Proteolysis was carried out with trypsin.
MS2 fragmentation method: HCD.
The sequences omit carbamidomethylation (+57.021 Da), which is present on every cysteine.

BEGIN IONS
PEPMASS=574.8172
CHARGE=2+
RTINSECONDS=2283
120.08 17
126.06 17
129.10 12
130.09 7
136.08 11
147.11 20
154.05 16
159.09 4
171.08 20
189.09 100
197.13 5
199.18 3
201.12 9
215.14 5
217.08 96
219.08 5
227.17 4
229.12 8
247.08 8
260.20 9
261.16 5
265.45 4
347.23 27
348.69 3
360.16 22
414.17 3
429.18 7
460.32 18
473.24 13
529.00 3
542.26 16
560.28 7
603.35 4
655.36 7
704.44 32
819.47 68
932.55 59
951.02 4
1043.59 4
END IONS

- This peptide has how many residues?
  Peptide length = 10 residues.

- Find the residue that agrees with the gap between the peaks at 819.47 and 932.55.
  The difference is 113.08, which corresponds to leucine or isoleucine (L/I), residue mass 113.08.

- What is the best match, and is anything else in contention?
  SEIDMLLSLK 0.99

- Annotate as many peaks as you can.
  147.11	y1
260.20	y2
347.23	y3
460.32	y4
704.44	y6
819.47	y7
932.55	y8
217.08	b2
129.10	y1-H2O
130.09	y1-NH3
1043.59	y9-H2O
189.09	a2
199.18	internal LL-CO
201.12	internal LS
219.08	internal DM-CO
227.17	internal LL
229.12	internal ID
247.08	internal DM
360.16	internal IDM
473.24	internal IDML

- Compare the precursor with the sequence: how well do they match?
  Taking 574.8152 as the calculated m/z, the error equals +3.5 ppm.